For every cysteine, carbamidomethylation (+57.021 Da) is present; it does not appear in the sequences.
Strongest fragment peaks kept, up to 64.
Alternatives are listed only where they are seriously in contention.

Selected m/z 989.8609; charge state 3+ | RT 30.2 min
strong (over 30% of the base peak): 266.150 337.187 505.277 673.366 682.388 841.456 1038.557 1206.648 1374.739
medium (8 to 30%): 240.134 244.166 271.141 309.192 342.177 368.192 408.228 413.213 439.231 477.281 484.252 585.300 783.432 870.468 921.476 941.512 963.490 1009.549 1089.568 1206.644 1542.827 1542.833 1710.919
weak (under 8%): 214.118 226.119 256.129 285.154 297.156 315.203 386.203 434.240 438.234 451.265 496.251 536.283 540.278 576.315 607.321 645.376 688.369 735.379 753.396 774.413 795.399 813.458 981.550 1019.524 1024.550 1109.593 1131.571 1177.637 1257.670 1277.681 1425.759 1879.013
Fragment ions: 214.118 (internal AAA), 240.134 (internal APA), 244.166 (y2), 256.129 (internal PAS), 266.150 (internal PAP), 271.141 (b3), 285.154 (internal AAAA), 297.156 (internal QAP), 315.203 (y3), 337.187 (internal PAPA), 342.177 (b4), 368.192 (internal PAAQ), 413.213 (b5), 434.240 (internal PAPAP), 439.231 (internal PAAQA), 484.252 (b6), 505.277 (internal PAPAPA), 536.283 (internal PAAQAP), 585.300 (b7), 682.388 (y7), 735.379 (b9-H2O), 753.396 (b9), 783.432 (y8), 870.468 (y9), 921.476 (b11), 941.512 (y10), 1038.557 (y11), 1089.568 (b13), 1109.593 (y12), 1206.648 (y13), 1257.670 (b15), 1277.681 (y14), 1374.739 (y15), 1425.759 (b17), 1542.827 (y17), 1710.919 (y19), 1879.013 (y21)
Possible sequences:
1. AQAAAATPAPAPAPAPAPAPAPAPASTPAAQAPK (99%)
PTMs: none
Calculated monoisotopic mass: 2966.5614 Da
Backbone bonds with an ion: 21 of 33
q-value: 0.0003
Protein match: Ribosomal protein L29 (A0A8C0MRJ6)
Protein positions: 210-243
Organism: Canis lupus
Measured neutral mass: 2966.561 Da

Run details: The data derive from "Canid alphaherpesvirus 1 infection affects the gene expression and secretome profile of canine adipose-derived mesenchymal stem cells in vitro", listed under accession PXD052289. The origin of the sample is Canis lupus familiaris. Experimental condition: material: secretome (conditioned medium) of adipose-derived mesenchymal stem cells; medium: DMEM low glucose. Enzyme used for proteolysis: trypsin. Measured on Q Exactive Plus.